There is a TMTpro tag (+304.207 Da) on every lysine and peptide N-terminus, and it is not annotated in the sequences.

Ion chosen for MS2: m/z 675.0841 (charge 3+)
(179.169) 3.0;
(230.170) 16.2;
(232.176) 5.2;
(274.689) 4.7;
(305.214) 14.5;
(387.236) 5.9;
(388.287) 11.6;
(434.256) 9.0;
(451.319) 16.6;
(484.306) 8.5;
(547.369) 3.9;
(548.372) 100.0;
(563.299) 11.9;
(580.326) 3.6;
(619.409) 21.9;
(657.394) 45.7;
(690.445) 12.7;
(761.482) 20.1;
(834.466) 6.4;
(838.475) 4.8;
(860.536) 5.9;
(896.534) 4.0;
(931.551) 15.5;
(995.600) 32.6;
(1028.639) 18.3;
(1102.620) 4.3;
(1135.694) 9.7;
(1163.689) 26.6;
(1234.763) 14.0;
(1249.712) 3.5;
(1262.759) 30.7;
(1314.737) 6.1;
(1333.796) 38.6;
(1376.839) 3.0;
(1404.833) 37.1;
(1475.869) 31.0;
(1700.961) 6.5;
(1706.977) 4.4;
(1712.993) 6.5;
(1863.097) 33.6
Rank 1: EEKPAVAAAPK
Est. probability: 0.99
Modifications: only the fixed ones; Elemental formula: C73[13C]21H158N16[15N]6O25; Precursor error: +0.5 ppm; Intensity explained: 69%; Cleavages seen: 9 of 10; From protein: Alpha-crystallin B chain (Cryab, P23927); Order taken from the database: P4-A5
Fragment ions: 274.689: y2(2+); 305.214: cleaved tag; 434.256: b1; 451.319: y1; 548.372: y2; 563.299: b2; 619.409: y3; 690.445: y4; 761.482: y5; 995.600: b3; 1028.639: y8; 1135.694: a5; 1163.689: b5; 1234.763: a6; 1262.759: b6; 1333.796: b7; 1376.839: a8; 1404.833: b8; 1475.869: b9

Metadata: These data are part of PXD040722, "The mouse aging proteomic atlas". Material from Mus musculus was analysed. Experimental condition: strain: C57BL/6J; genotype: wild type; mixed in run: ages 6, 15, 24 and 30 months. Peptides were produced with trypsin as the protease. Run on Orbitrap Fusion Lumos.